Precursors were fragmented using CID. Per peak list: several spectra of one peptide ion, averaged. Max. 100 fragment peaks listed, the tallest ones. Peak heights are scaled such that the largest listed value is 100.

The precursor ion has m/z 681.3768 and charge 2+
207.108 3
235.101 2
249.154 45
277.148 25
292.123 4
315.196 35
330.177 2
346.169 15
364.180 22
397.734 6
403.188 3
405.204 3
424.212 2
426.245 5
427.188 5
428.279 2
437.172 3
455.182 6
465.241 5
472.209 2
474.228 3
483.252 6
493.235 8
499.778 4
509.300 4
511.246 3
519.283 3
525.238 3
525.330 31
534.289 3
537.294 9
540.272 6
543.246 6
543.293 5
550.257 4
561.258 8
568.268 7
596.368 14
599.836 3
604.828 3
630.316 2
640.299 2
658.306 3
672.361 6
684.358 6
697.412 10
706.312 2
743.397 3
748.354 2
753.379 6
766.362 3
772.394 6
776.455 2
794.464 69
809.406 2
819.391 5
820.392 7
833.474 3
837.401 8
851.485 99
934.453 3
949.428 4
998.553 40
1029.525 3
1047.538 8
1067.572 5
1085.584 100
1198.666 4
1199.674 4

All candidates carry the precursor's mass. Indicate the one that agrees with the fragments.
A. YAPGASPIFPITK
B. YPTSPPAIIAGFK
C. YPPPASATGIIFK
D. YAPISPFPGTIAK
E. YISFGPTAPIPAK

E. Ion matches (b and y): 3 for A, 2 for B, 3 for C, 3 for D and 23 for E.

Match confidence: confident, 99%
Explained peaks: 315.196 y3, 428.279 y4, 525.330 y5, 596.368 y6, 697.412 y7, 794.464 y8, 397.734 y8++, 851.485 y9, 426.245 y9++, 998.553 y10, 499.778 y10++, 1085.584 y11, 543.293 y11++, 1198.666 y12, 599.836 y12++, 277.148 b2, 364.180 b3, 511.246 b4, 568.268 b5, 766.362 b7, 837.401 b8, 934.453 b9, 1047.538 b10, 776.455 y8-H2O, 833.474 y9-H2O, 1067.572 y11-H2O, 534.289 y11-H2O++, 346.169 b3-H2O, 493.235 b4-H2O, 550.257 b5-H2O, 748.354 b7-H2O, 819.391 b8-H2O, 1029.525 b10-H2O, 249.154 a2, 483.252 a4, 540.272 a5, 809.406 a8, 672.361 prec-H2O++, 207.108 int SF-CO, 235.101 int SF, 292.123 int SFG, 403.188 int FGPT, 405.204 int ISFG, 1199.674 y12 M+1